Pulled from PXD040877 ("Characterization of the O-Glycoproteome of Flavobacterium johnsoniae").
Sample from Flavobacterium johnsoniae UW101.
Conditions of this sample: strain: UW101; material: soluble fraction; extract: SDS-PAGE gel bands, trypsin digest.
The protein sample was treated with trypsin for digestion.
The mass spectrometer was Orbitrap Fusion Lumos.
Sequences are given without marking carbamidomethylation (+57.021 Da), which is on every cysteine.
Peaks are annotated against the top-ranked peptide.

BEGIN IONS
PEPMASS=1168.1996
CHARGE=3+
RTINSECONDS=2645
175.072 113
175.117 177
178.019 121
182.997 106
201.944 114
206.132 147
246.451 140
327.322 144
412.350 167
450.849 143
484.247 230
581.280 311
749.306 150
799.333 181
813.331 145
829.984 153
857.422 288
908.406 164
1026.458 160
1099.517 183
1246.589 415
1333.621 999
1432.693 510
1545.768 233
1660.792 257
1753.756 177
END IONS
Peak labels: 175.117: y1; 581.280: y4; 857.422: y6; 1099.517: y8; 1246.589: y9; 1333.621: y10; 1432.693: y11; 1545.768: y12; 1660.792: y13
Hits:
  SPNNVNTLHDNM[+15.9949]NEFVDIVSFNQYLGWYR | strong, 90%
Elemental formula: C156H224N42O49S; Calculated mass: 3501.6048 Da; Explained intensity: 57%; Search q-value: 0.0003; Protein: Beta-glucuronidase (Fjoh_2082, A5FI57); Position in protein: 454-482; Taxon: Flavobacterium johnsoniae; Observed mass: 3501.577 Da